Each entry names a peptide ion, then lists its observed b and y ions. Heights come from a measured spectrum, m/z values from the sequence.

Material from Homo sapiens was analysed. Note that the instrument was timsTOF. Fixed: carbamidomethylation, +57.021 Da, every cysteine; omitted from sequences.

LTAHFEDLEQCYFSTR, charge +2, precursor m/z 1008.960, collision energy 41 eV
1447.616: I = 26 <y11>; 1344.589: I = 44 <b11>; 1318.573: I = 70 <y10>; 1203.546: I = 35 <y9>; 1056.500: I = 51 <b9>; 961.420: I = 62 <y7>; 927.457: I = 83 <b8>; 833.361: I = 100 <y6>; 699.346: I = 72 <b6>; 570.303: I = 80 <b5>
510.267: I = 68 <y4>; 423.235: I = 71 <b4>

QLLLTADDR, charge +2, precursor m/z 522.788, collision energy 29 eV
916.510: I = 3 <y8>; 803.426: I = 100 <y7>; 690.342: I = 42 <y6>; 577.258: I = 78 <y5>; 476.210: I = 27 <y4>; 355.234: I = 30 <b3>; 290.146: I = 15 <y2>

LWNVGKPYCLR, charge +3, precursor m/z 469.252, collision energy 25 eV
1106.578: I = 55 <y9>; 992.535: I = 5 <y8>; 893.466: I = 52 <y7>; 836.445: I = 28 <y6>; 708.350: I = 100 <y5>; 698.398: I = 29 <b6>; 646.832: I = 44 <y10++>; 611.297: I = 31 <y4>; 553.792: I = 60 <y9++>; 496.771: I = 70 <y8++>
354.679: I = 44 <y5++>

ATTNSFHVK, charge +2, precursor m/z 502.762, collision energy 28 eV
933.479: I = 53 <y8>; 858.410: I = 79 <b8>; 832.431: I = 77 <y7>; 759.342: I = 75 <b7>; 731.383: I = 66 <y6>; 617.341: I = 74 <y5>; 530.309: I = 100 <y4>; 388.183: I = 86 <b4>; 383.240: I = 65 <y3>

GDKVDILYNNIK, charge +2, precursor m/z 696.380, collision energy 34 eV
1091.609: I = 25 <y9>; 1018.520: I = 8 <b9>; 992.541: I = 29 <y8>; 904.477: I = 50 <b8>; 877.514: I = 58 <y7>; 764.430: I = 74 <y6>; 741.414: I = 76 <b7>; 651.346: I = 26 <y5>; 628.330: I = 43 <b6>; 515.246: I = 77 <b5>
488.283: I = 100 <y4>; 400.219: I = 43 <b4>; 301.151: I = 72 <b3>

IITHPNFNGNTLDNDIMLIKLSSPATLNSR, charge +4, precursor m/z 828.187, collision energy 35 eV
1437.712: I = 19 <b13>; 1399.827: I = 17 <y13>; 1360.707: I = 16 <b25++>; 1322.685: I = 18 <b12>; 1286.743: I = 14 <y12>; 1244.147: I = 3 <y23++>; 1233.146: I = 15 <b22++>; 1209.601: I = 21 <b11>; 1189.630: I = 5 <b21++>; 1187.126: I = 26 <y22++>
1173.659: I = 10 <y11>; 1158.615: I = 22 <y21++>; 1133.089: I = 17 <b20++>; 1108.553: I = 13 <b10>; 1101.594: I = 38 <y20++>; 1069.041: I = 18 <b19++>; 1051.070: I = 13 <y19++>; 1045.564: I = 24 <y10>; 1012.499: I = 27 <b18++>; 994.528: I = 16 <y18++>
994.510: I = 85 <b9>; 955.957: I = 12 <b17++>; 937.489: I = 41 <b8>; 937.014: I = 100 <y17++>; 932.480: I = 36 <y9>; 890.437: I = 19 <b16++>; 879.993: I = 11 <y16++>; 845.448: I = 9 <y8>; 833.895: I = 28 <b15++>; 823.446: I = 23 <b7>
822.479: I = 42 <y15++>; 776.381: I = 19 <b14++>; 765.937: I = 49 <y14++>; 758.416: I = 27 <y7>; 719.360: I = 31 <b13++>; 700.417: I = 27 <y13++>; 661.846: I = 23 <b12++>; 661.363: I = 39 <y6>; 643.875: I = 17 <y12++>; 605.304: I = 34 <b11++>
590.326: I = 19 <y5>; 587.333: I = 22 <y11++>; 554.780: I = 30 <b10++>; 523.285: I = 33 <y10++>; 489.278: I = 25 <y4>; 466.743: I = 31 <y9++>; 465.282: I = 48 <b4>; 423.227: I = 39 <y8++>; 379.711: I = 34 <y7++>; 376.194: I = 22 <y3>
262.151: I = 19 <y2>; 227.175: I = 17 <b2>

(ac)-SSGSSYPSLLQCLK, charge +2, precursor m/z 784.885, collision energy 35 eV
1352.688: I = 32 <y12>; 1208.634: I = 91 <y10>; 1121.602: I = 72 <y9>; 958.539: I = 58 <y8>; 908.400: I = 59 <b9>; 861.486: I = 20 <y7>; 774.454: I = 88 <y6>; 708.284: I = 43 <b7>; 661.370: I = 33 <y5>; 611.231: I = 41 <b6>
448.167: I = 67 <b5>; 420.228: I = 100 <y3>; 361.135: I = 73 <b4>

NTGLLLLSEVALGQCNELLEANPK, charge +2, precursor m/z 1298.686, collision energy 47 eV
1556.774: I = 25 <y14>; 1485.737: I = 77 <y13>; 1372.653: I = 61 <y12>; 1315.631: I = 54 <y11>; 1224.720: I = 43 <b12>; 1111.636: I = 53 <b11>; 1040.599: I = 23 <b10>; 1027.542: I = 31 <y9>; 941.530: I = 48 <b9>; 784.456: I = 100 <y7>
725.456: I = 49 <b7>; 612.372: I = 51 <b6>; 558.288: I = 53 <y5>; 429.246: I = 68 <y4>; 358.208: I = 44 <y3>

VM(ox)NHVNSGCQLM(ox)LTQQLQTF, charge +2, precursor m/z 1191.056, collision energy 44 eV
978.525: I = 100 <y8>; 865.441: I = 38 <y7>; 764.394: I = 61 <y6>; 636.335: I = 70 <y5>; 597.281: I = 72 <b5>; 508.277: I = 79 <y4>

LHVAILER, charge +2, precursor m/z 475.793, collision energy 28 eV
837.494: I = 46 <y7>; 700.435: I = 80 <y6>; 601.367: I = 100 <y5>; 530.330: I = 60 <y4>; 417.246: I = 78 <y3>; 350.219: I = 47 <b3>

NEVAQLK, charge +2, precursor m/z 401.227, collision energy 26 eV
687.404: I = 10 <y6>; 655.341: I = 2 <b6>; 558.361: I = 51 <y5>; 542.257: I = 1 <b5>; 459.293: I = 100 <y4>; 414.198: I = 3 <b4>; 388.255: I = 8 <y3>; 343.161: I = 4 <b3>; 260.197: I = 12 <y2>; 244.093: I = 3 <b2>

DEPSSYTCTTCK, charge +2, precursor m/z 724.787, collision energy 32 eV
1204.497: I = 99 <y10>; 1107.445: I = 76 <y9>; 1020.412: I = 76 <y8>; 933.380: I = 76 <y7>; 770.317: I = 100 <y6>; 679.257: I = 89 <b6>; 669.269: I = 93 <y5>

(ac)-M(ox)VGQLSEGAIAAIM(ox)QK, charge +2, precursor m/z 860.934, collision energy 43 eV
1247.666: I = 44 <y12>; 1186.577: I = 52 <b12>; 1134.582: I = 82 <y11>; 1115.540: I = 72 <b11>; 1047.550: I = 43 <y10>; 1044.503: I = 69 <b10>; 931.419: I = 9 <b9>; 918.508: I = 90 <y9>; 861.486: I = 50 <y8>; 860.382: I = 95 <b8>
803.360: I = 71 <b7>; 790.449: I = 57 <y7>; 677.365: I = 32 <y6>; 674.318: I = 100 <b6>; 606.328: I = 45 <y5>; 587.286: I = 33 <b5>; 535.291: I = 52 <y4>; 474.202: I = 54 <b4>; 422.207: I = 66 <y3>; 346.143: I = 43 <b3>
289.122: I = 98 <b2>; 275.171: I = 67 <y2>

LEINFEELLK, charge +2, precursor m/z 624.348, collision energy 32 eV
1134.604: I = 14 <y9>; 1005.562: I = 100 <y8>; 892.477: I = 66 <y7>; 778.435: I = 43 <y6>; 746.372: I = 37 <b6>; 631.366: I = 83 <y5>; 470.261: I = 33 <b4>; 243.134: I = 40 <b2>